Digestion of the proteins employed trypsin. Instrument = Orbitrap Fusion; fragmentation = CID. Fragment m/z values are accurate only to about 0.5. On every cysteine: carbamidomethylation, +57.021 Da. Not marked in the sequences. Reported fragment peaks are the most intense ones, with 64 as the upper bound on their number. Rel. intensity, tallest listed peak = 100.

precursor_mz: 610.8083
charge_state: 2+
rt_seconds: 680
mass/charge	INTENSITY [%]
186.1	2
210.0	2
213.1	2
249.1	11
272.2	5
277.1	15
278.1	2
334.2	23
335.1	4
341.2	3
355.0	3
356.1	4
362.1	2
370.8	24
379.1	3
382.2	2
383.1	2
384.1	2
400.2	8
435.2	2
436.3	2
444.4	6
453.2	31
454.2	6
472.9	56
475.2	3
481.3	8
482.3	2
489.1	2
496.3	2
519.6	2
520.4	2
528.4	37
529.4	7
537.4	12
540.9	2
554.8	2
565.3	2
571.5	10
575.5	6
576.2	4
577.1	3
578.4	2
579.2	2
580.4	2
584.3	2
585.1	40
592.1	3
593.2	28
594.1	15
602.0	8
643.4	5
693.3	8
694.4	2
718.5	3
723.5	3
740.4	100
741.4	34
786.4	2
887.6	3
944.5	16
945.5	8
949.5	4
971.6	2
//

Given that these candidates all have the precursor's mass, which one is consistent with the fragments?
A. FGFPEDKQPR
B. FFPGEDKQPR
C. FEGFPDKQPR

C

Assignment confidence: 0.99
Peak annotations:
- 272.2: y2
- 400.2: y3
- 528.4: y4
- 643.4: y5
- 740.4: y6
- 370.8: y6 2+
- 887.6: y7
- 944.5: y8
- 472.9: y8 2+
- 537.4: y9 2+
- 277.1: b2
- 334.2: b3
- 481.3: b4
- 693.3: b6
- 949.5: b8
- 382.2: y3-H2O
- 723.5: y6-NH3
- 249.1: a2
- 453.2: a4
- 602.0: prec-H2O 2+
- 482.3: b4 13C
- 529.4: y4 13C
- 694.4: b6 13C
- 741.4: y6 13C
- 945.5: y8 13C